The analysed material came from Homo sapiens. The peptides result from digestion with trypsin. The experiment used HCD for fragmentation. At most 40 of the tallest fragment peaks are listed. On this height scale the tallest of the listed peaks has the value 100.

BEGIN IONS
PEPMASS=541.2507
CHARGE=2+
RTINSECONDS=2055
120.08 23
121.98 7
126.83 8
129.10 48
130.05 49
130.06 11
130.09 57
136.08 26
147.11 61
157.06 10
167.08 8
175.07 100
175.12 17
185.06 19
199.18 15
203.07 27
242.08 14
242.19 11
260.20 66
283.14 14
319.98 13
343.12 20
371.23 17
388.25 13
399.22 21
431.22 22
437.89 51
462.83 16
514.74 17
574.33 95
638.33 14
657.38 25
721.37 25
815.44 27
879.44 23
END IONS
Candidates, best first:
1. DSGTM[Oxidation]WQLK, probability 99%
Modifications: oxidation on M5
Elemental formula: C46H72N12O16S
Calculated monoisotopic mass: 1080.4910 Da
Intensity explained: 65%
Bonds covered: 6 of 8
Protein's organism: Homo sapiens
Ion assignments: 147.11: y1, 260.20: y2, 388.25: y3, 574.33: y4, 721.37: y5, 879.44: y7, 203.07: b2, 129.10: y1-H2O, 130.09: y1-NH3, 242.19: y2-H2O, 371.23: y3-NH3, 815.44: y7-CH4SO, 431.22: y7-H2O++, 185.06: b2-H2O, 242.08: b3-H2O, 343.12: b4-H2O, 175.07: a2